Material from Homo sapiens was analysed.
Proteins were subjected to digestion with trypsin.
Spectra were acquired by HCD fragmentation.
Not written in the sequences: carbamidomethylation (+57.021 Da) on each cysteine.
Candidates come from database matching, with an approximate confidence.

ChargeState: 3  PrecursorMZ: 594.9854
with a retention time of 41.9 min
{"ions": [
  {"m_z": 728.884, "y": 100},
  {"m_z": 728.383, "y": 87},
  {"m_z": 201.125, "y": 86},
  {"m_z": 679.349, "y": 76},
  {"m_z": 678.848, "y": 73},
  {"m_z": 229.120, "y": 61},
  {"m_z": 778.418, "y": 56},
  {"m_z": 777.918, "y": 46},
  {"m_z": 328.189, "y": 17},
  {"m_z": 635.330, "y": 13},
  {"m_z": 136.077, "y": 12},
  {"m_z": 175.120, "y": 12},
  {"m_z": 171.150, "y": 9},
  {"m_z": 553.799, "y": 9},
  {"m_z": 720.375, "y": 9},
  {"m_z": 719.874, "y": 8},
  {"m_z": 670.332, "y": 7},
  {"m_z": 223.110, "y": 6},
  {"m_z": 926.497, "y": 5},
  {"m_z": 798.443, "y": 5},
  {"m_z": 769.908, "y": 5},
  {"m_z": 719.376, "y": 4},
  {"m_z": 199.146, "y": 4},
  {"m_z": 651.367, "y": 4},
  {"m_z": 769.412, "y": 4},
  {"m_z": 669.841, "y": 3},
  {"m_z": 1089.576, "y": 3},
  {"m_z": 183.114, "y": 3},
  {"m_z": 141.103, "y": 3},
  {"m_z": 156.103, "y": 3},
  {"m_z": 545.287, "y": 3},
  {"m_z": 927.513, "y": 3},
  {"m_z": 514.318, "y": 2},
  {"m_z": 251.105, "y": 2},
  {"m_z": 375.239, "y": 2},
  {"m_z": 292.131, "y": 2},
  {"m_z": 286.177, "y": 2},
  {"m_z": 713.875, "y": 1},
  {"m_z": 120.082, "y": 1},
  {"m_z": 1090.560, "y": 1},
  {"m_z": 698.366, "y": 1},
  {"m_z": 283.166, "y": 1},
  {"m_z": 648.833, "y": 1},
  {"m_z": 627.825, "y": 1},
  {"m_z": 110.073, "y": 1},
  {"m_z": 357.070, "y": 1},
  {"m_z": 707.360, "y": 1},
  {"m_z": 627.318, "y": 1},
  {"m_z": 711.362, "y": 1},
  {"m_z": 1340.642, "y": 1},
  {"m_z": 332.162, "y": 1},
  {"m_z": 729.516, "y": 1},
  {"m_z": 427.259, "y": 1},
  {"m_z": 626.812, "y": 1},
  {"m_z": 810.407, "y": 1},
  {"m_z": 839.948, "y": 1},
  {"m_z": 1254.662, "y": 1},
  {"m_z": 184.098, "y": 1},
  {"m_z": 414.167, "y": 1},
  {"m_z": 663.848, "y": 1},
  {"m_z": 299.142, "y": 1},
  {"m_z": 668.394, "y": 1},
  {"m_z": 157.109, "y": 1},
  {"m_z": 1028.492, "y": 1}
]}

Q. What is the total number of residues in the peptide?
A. 14 residues.

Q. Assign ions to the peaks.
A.
728.88 y11^2+i
728.38 y11^2
201.13 a2
679.35 y10^2+i
678.85 y10^2
229.12 b2
778.42 y12^2+i
777.92 y12^2
328.19 b3
635.33 y9^2
136.08 immonium Y
175.12 y1
171.15 int. VV-CO
553.80 y8^2
720.38 y11-NH3^2+i
719.87 y11-NH3^2
670.33 y10-NH3^2
223.11 int. SY-CO
926.50 y7-NH3
798.44 y6-NH3
769.91 y12-NH3^2+i
719.38 y11-H2O^2
199.15 int. VV
651.37 y5-NH3
769.41 y12-NH3^2
669.84 y10-H2O^2
545.29 y8-NH3^2
514.32 y4-NH3
251.11 int. SY
375.24 y3
292.13 int. YQ
286.18 int. VVS
120.08 immonium F
110.07 immonium H
627.32 b10^2+i
427.26 b4
626.81 b10^2
414.17 int. SYY
668.39 y5
157.11 y1-H2O

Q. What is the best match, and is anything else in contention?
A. DLVVSYYQFHRSLR
Posterior probability: 0.99

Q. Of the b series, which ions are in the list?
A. b2, b3, b4 and b10.

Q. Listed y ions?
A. y1, y3, y5, y8, y9, y10, y11 and y12.

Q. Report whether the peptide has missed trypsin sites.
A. 1 left uncut: after R11.

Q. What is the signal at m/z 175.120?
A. m/z 175.120 represents y1, namely the last residue (R), charge 1+.